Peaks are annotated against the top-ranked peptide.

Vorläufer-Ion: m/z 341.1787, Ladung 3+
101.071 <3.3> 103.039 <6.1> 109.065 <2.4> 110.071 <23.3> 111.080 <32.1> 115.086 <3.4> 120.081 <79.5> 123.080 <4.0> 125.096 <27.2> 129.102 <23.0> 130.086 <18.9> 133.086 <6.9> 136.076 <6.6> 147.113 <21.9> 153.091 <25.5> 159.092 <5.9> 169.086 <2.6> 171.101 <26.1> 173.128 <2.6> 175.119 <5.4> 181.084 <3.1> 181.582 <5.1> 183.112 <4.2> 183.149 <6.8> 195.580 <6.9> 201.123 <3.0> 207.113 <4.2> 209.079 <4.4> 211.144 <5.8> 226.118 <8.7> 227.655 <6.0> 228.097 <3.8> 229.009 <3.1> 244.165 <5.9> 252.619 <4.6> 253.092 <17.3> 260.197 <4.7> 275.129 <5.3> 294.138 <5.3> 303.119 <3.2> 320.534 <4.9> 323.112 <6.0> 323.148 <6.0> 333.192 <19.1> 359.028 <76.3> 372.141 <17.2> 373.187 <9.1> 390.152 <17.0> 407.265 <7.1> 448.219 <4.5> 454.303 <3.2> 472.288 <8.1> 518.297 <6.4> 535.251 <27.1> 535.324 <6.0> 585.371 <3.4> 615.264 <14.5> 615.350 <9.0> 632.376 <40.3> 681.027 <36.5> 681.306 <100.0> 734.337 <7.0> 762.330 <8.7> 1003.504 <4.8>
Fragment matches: 120.08: F immonium; 632.38: y5; 110.07: H immonium; 129.10: y1-H2O; 147.11: y1; 130.09: y1-NH3; 253.09: b2; 372.14: b3-H2O; 390.15: b3; 615.26: b5; 373.19: internal PQF; 615.35: y5-NH3; 762.33: b6; 407.27: y3; 734.34: a6; 195.58: b3^2; 518.30: y4-NH3; 535.32: y4; 260.20: y2; 101.07: Q immonium
Candidate: DHHPQFLK
Confidence: near certain
PTMs: none
Molecular formula: C47H68N14O12
Calculated monoisotopic mass: 1020.5141 Da
Cleavages seen: 6 of 7
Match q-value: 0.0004
Residues whose order the peaks leave open: D1-H2

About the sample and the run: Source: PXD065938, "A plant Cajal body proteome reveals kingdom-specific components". The sample analysed here came from Nicotiana benthamiana. Recorded for this sample: material: leaf nuclear fractions and isolated Cajal bodies; extract: fluorescence-activated sorted nuclei and particles, crosslink reversed; method: label-free, Orbitrap Exploris 480, top20 HCD; pooled peak list. The protein sample was treated with trypsin for digestion. Fragment peaks have been charge-reduced to 1+ wherever their charge could be determined.